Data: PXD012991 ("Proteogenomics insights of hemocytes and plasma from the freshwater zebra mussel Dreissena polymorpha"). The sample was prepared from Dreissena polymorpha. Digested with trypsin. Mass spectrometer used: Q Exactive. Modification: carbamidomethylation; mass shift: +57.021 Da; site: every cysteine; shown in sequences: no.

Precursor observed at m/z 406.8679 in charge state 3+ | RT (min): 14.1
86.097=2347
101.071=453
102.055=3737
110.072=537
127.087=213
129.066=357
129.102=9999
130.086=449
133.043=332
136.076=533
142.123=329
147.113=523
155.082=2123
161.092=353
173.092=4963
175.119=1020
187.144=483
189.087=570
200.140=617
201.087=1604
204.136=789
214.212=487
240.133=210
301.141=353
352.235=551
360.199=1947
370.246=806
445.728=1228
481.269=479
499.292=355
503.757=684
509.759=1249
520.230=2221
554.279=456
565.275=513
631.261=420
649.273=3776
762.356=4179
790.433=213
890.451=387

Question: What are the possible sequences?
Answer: AEGAKLECGGAR, probability 99%

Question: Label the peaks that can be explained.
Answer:
86.097 imm. L/I
101.071 GA-CO internal
102.055 imm. E
129.066 GA internal
133.043 imm. C(cam)
173.092 a2
175.119 y1
200.140 AK internal
201.087 b2
360.199 y4
370.246 GAKL internal
445.728 y8²⁺
509.759 y10²⁺
520.230 y5
565.275 y11-H2O²⁺
631.261 y6-H2O
649.273 y6
762.356 y7
890.451 y8

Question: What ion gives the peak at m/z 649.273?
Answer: The annotation at m/z 649.273 is y6, which stands for the last 6 residues (ECGGAR), charge 1+.

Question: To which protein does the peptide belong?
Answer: Aldehyde dehydrogenase (DPMN_143499, A0A9D4GH85), residues 358 to 369; it is shared, with other genes numbering 1.

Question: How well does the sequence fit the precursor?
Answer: The deviation from the calculated m/z of 406.8680 is -0.3 ppm.